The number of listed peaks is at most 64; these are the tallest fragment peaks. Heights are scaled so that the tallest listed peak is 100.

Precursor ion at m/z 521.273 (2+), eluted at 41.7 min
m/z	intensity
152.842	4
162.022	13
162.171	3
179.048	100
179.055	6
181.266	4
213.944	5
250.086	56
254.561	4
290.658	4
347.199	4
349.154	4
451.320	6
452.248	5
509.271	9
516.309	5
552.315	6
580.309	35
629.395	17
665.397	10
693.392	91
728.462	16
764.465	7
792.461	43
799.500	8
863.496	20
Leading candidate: (tmtpro)-M(ox)VAAVAC(cam) [98%]
Mods: a TMTpro tag on the N-terminus, oxidation on M1 and carbamidomethylation on C7
Calculated mass: 1040.5319 Da
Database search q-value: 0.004
From protein: Methylcrotonoyl-CoA carboxylase beta chain, mitochondrial (Mccc2, Q3ULD5)
Residues: 425-431
Measured neutral mass: 1040.531 Da
Cleavage: one end was not made by the enzyme
Stretches of unproven order: V2-A4
Ion assignments: y1 (179.048); y2 (250.086); y3 (349.154); b1 (452.248); b4-CH4SO (629.395); a4 (665.397); b4 (693.392); b5-CH4SO (728.462); a5 (764.465); b5 (792.461); b6-CH4SO (799.500); b6 (863.496)

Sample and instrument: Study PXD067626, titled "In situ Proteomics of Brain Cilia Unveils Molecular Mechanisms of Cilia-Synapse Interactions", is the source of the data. Species of origin: Mus musculus. Protease used: trypsin. Peptides were fragmented with HCD.